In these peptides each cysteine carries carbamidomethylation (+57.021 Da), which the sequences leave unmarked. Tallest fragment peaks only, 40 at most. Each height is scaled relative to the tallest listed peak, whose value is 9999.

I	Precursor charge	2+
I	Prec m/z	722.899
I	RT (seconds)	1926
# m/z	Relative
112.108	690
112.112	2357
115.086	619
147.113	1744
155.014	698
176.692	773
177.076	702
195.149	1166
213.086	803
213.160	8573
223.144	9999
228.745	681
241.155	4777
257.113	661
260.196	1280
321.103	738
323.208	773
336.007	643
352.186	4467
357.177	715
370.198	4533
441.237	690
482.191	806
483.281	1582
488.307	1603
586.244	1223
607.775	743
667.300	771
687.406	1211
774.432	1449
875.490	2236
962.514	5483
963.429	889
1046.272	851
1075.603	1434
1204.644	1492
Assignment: [+26.0157]-ITELSTSAQEVIK, good
Modifications: an acetaldehyde adduct on the N-terminus
Explained intensity: 79%
Precursor neutral mass: 1443.783 Da
Peak annotations: 112.11 a1+, 147.11 y1+, 213.16 a2+, 223.14 b2-H2O+, 241.16 b2+, 260.20 y2+, 352.19 b3-H2O+, 357.18 int(QEV), 370.20 b3+, 483.28 b4+, 488.31 y4+, 687.41 y6+, 774.43 y7+, 875.49 y8+, 962.51 y9+, 1075.60 y10+, 1204.64 y11+

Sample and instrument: Enzyme: trypsin. The instrument used was Q Exactive.